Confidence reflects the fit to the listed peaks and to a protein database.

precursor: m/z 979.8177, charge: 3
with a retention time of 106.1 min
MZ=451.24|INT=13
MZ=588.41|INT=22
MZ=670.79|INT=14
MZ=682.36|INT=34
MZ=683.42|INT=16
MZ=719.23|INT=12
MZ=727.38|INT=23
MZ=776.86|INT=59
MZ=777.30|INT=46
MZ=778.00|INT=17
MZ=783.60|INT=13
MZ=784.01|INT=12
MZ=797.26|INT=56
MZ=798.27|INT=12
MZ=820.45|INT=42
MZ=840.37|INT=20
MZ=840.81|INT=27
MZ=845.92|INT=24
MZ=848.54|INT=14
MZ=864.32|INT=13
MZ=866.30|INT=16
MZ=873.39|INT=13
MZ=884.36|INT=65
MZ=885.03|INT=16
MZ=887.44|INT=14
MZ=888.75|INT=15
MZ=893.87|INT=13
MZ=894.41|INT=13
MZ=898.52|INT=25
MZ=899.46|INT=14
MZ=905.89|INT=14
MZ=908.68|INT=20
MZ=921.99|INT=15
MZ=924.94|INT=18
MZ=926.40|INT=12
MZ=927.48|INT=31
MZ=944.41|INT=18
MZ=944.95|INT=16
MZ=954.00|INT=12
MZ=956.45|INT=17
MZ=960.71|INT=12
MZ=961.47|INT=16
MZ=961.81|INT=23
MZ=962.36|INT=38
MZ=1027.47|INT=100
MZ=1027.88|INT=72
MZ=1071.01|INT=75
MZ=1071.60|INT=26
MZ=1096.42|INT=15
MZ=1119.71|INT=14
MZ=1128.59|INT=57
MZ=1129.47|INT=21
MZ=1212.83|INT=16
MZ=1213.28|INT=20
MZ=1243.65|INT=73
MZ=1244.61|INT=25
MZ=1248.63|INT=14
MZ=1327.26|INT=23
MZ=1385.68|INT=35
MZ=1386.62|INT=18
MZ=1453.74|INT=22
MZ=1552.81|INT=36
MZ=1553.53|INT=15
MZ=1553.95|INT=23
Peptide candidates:
1) [+304.2071]-GILFYTEDPIVSSDIVSDPASC[+57.0215]TF, probability 0.90
Chemical formula: C126[13C]7H202N26[15N]2O44S; Calculated monoisotopic mass: 2936.4326 Da; Share of listed intensity explained: 48%; From protein: NAD-dependent glyceraldehyde-3-phosphate dehydrogenase (KY5_1871c, A0A291Q5A1); Residues the ladder does not order: G1-L3, F4-Y5, T6-D8, P9-I10, S13-D14, I15-V16, P19-A20, S21-F24
Fragment assignments: b3+ (588.41); y6+ (682.36); y6+ isotope (683.42); y7+ (797.26); y7+ isotope (798.27); b12++ (820.45); y8-H2O+ (866.30); y8+ (884.36); b5+ (898.52); b5+ isotope (899.46); b16++ (1027.47); b17++ (1071.01); y10+ (1096.42); b18-H2O++ (1119.71); b7+ or b18++ (1128.59); b20++ (1212.83); b8+ (1243.65); b8+ isotope (1244.61); b22-H2O++ (1327.26); y13+ (1385.68); b10+ (1453.74); b11+ (1552.81)

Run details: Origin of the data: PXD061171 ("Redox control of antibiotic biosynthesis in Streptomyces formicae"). The biological material was derived from Streptomyces formicae. Sample conditions: material: whole-cell biomass; medium: SFM agar; time: 5 days growth. The protease used was trypsin. Mass spectrometer Orbitrap Eclipse, fragmentation CID. Fragment m/z values are accurate only to about 0.5.